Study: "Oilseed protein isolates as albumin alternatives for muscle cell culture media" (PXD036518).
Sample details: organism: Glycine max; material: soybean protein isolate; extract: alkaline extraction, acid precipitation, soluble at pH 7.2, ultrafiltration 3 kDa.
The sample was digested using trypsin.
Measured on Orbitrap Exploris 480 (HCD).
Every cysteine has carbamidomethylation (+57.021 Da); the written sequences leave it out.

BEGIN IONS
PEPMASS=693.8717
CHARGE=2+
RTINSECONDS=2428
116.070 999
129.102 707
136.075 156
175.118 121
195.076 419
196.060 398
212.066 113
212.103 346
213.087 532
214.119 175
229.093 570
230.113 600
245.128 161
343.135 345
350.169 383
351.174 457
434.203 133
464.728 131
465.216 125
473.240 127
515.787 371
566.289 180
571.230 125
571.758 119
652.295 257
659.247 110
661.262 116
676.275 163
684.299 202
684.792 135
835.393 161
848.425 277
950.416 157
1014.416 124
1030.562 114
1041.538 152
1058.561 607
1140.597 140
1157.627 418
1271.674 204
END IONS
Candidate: LKYQGNSGPLVNP
Chance of being right: 90%
Mods: none
Elemental formula: C62H99N17O19
Calculated monoisotopic mass: 1385.7303 Da
Precursor error: -1.1 ppm
Bond coverage: 5 of 12
Protein: Glycinin G5 (GY5, P04347)
Location: 504-516
Protein's organism: Glycine max
Precursor neutral mass: 1385.729 Da
Order taken from the database: L1-G8
Peak annotations:
116.07	y1
136.08	Y immonium
212.10	y2-H2O
213.09	y2-NH3
230.11	y2
464.73	b9-NH3^2
473.24	b9^2
848.43	b8
1030.56	a10
1041.54	b10-NH3
1058.56	b10
1140.60	b11-NH3
1157.63	b11
1271.67	b12